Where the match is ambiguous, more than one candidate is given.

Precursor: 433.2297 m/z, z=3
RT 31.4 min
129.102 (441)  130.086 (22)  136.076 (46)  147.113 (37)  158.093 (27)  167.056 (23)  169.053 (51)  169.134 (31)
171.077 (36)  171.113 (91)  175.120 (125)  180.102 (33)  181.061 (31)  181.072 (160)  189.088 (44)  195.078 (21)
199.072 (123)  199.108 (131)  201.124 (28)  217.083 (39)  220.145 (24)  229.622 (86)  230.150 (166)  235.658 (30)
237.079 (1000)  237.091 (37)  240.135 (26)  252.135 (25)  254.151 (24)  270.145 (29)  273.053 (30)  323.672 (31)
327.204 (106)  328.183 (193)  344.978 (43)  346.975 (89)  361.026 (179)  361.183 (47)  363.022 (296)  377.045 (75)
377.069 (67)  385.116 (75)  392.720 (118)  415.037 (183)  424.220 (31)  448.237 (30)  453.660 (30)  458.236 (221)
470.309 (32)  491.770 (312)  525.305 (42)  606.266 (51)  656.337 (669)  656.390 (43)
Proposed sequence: ESVPTKPTPGER [0.99]
Mods: none
Elemental formula: C55H92N16O20
Mass error: -0.1 ppm
Share of listed intensity explained: 36%
Neutral mass: 1296.667 Da
Residues the ladder does not order: E1-S2, P4-T5, P7-T8, G10-E11
Peak labels:
158.09: y(1)-NH3+
175.12: y(1)+
189.09: a(2)+
199.07: b(2)-H2O+
217.08: b(2)+
229.62: y(4)++
327.20: internal PTK
328.18: y(9)+++
361.18: y(3)+
392.72: y(7)++
458.24: y(4)+
491.77: y(9)++
525.31: internal PTKPT
656.34: y(6)+

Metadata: The sample derives from Homo sapiens. Experimental condition: strain: LX-2; material: cell lysate; treatment: TGF-β1. Enzymatic digestion was performed using trypsin. Data were collected with HCD fragmentation on Q Exactive.